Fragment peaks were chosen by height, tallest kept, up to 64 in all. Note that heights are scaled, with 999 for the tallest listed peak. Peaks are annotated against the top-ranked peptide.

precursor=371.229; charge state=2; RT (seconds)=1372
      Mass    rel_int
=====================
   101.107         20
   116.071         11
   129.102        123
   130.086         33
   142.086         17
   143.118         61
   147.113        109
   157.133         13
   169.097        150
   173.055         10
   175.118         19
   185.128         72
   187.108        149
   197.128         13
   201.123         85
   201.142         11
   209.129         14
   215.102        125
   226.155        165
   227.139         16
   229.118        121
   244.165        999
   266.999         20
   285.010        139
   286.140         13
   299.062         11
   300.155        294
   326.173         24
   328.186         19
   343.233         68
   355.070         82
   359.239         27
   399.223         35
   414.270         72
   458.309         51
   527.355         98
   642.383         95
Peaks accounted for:
147.113  y1
244.165  y2
343.233  y3
414.270  y4
527.355  y5
642.383  y6
215.102  b2
328.186  b3
399.223  b4
129.102  y1-H2O
130.086  y1-NH3
226.155  y2-H2O
227.139  y2-NH3
187.108  a2
157.133  internal IA-CO
185.128  internal IA
197.128  internal VP
201.123  internal DI-CO
229.118  internal DI
300.155  internal DIA
101.107  imm K
Best match: VDIAVPK, secure, 99%
Elemental formula: C34H60N8O10 | Calculated monoisotopic mass: 740.4432 Da | Intensity explained: 80% | Bond coverage: 6 of 6 | Protein's organism: Salmo salar | Neutral mass: 740.443 Da | Order taken from the database: none

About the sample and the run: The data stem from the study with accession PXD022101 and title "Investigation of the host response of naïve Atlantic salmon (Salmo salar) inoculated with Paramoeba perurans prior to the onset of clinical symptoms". Material from Salmo salar was analysed. Conditions of this sample: material: blood serum. For digestion, trypsin was used. Mass spectrometer: Q Exactive. Fragmentation method: HCD.